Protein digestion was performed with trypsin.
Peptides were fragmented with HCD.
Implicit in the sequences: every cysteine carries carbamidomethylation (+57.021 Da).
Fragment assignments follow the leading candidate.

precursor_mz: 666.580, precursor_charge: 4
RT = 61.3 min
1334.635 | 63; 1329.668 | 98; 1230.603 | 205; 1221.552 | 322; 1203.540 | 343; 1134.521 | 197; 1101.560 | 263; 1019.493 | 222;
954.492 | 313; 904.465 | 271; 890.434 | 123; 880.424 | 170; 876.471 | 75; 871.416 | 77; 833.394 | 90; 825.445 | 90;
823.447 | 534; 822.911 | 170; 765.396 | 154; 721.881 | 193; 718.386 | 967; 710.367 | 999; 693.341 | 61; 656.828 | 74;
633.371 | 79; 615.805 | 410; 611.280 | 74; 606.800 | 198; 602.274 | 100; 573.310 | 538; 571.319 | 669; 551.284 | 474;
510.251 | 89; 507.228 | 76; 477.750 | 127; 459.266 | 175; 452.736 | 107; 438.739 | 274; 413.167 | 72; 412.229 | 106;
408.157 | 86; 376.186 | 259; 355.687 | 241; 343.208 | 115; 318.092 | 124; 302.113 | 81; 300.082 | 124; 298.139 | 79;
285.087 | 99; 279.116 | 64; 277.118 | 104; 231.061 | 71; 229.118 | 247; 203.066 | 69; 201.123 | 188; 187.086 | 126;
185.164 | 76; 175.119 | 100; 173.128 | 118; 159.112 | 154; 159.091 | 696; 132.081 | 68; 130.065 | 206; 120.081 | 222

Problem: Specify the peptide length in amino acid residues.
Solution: It contains 22 residues.

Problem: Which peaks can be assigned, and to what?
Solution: 175.119 y1 +R; 459.266 y4 +GNL; 573.310 y5 +N; 710.367 y6 +H; 355.687 y6++; 823.447 y7 +I; 412.229 y7++; 954.492 y8 +M; 477.750 y8++; 1101.560 y9 +F; 551.284 y9++; 1230.603 y10 +E; 615.805 y10++; 1329.668 y11 +V; 721.881 y12++ +I; 765.396 y13++ +S; 822.911 y14++ +D; 880.424 y15++ +D; 343.208 b3 +SVR; 571.319 b5 +LD; 718.386 b6 +F; 904.465 b7 +W; 452.736 b7++; 1019.493 b8 +D; 510.251 b8++; 1134.521 b9 +D; 1221.552 b10 +S; 611.280 b10++; 1334.635 b11 +I; 693.341 y6-NH3; 606.800 y10-H2O++; 656.828 y11-NH3++; 871.416 y15-H2O++; 1203.540 b10-H2O; 602.274 b10-H2O++; 159.112 a2; 876.471 a7; 173.128 internal SI-CO; 201.123 internal SI; 203.066 internal DS; 229.118 internal LD; 231.061 internal DD; 277.118 internal EF; 279.116 internal FM; 300.082 internal DDS-H2O; 302.113 internal WD; 318.092 internal DDS; 376.186 internal LDF; 408.157 internal EFM; 507.228 internal VEFM; 120.081 imm. F; 159.091 imm. W

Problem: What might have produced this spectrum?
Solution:
1. SVRLDFWDDSIVEFMIHNGNLR (prob. 99%)

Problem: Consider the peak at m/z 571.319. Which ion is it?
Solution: m/z 571.319 is assigned as b5, that is, the first 5 residues (SVRLD), charge 1+.

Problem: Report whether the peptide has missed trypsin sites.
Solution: After R3; 1 in total.

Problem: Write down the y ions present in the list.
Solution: y1, y4, y5, y6, y7, y8, y9, y10, y11, y12, y13, y14 and y15.

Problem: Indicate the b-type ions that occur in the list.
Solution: b3, b5, b6, b7, b8, b9, b10 and b11.